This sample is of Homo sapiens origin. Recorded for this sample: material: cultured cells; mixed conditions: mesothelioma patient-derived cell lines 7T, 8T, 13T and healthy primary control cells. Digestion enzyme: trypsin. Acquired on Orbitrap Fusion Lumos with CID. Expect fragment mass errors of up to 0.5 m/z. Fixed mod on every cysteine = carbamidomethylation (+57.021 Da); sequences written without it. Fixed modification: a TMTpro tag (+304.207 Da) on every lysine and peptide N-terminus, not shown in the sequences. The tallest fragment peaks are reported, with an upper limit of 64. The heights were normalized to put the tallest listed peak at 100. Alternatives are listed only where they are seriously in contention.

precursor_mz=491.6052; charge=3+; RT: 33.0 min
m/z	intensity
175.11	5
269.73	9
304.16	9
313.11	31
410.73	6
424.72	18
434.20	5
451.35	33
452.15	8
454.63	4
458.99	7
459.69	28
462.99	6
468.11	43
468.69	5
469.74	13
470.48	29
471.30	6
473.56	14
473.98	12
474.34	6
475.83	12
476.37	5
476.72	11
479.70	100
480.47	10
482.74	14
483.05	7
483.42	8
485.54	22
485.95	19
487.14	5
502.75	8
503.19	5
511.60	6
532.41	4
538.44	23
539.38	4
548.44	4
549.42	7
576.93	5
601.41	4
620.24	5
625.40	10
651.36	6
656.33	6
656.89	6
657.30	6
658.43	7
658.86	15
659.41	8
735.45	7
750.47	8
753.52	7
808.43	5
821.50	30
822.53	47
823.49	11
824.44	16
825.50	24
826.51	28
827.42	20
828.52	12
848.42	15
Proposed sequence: DEADLSSK, probability 0.98
Mods: only the fixed ones | Theoretical neutral mass: 1471.8015 Da | Error: -5.3 ppm | Intensity explained: 26% | Bond coverage: 6 of 7 | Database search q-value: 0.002 | Protein: Transmembrane protein 209 (TMEM209, Q96SK2) | Residues: 305-312 | Organism: Homo sapiens | Observed mass: 1471.794 Da
Marked peaks: 468.11 b6(2+), 451.35 y1, 313.11 y3(2+), 538.44 y2, 485.95 p-18(3+), 424.72 b5(2+), 848.42 b5, 625.40 y3, 269.73 y2(2+), 735.45 b4, 549.42 b2, 462.99 y6(2+), 620.24 b3, 539.38 y2 isotope